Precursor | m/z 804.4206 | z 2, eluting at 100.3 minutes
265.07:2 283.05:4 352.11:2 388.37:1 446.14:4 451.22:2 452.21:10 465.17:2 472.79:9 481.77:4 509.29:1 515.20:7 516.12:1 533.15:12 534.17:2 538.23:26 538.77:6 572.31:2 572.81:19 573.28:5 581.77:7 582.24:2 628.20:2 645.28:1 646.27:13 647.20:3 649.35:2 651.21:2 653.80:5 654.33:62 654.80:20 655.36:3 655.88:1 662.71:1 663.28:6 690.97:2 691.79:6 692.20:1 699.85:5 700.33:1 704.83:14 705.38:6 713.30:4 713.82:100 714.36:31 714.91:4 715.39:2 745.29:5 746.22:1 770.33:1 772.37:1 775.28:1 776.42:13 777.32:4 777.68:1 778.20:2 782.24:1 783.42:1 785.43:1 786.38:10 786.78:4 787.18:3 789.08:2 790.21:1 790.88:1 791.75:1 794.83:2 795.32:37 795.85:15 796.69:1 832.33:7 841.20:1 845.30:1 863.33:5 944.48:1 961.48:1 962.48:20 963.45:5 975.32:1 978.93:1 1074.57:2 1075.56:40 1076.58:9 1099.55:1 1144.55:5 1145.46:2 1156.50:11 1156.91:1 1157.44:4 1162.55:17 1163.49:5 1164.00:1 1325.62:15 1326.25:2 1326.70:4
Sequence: (tmtpro)-M(ox)GPGLSVLSYTY - secure, 99%
Modifications: a TMTpro tag on the N-terminus and oxidation on M1
Molecular formula: C67[13C]7H115N13[15N]2O22S
Calculated monoisotopic mass: 1606.8237 Da
Bond coverage: 8 of 11
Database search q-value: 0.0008
Neutral mass: 1606.827 Da
Cleavage: one end was not made by the enzyme
Marked peaks: y2 at 283.05, y3 at 446.14, y4 at 533.15, y5 at 646.27, y6 at 745.29, y7 at 832.33, y11 at 1156.50, b1 at 452.21, b4 at 663.28, b5 at 776.42, b6 at 863.33, b7 at 962.48, b8 at 1075.56, b9 at 1162.55, b10 at 1325.62, y4-H2O at 515.20, b9-H2O at 1144.55, precursor-H2O^2 at 795.32, y4-H2O+i at 516.12, y4+i at 534.17, y5+i at 647.20, y6+i at 746.22, b5+i at 777.32, b7+i at 963.45, b8+i at 1076.58, b9-H2O+i at 1145.46, b9+i at 1163.49

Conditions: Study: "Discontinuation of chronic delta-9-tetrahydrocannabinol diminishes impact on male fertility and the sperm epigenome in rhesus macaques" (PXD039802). Organism of origin: Macaca mulatta. Recorded for this sample: run type: fraction series; material: seminal fluid; mixed conditions: pre-THC, moderate THC, heavy THC and post-discontinuation samples plus pooled reference. Digest: trypsin. Tandem mass spectra were obtained on Orbitrap Fusion. Expect fragment mass errors of up to 0.5 m/z.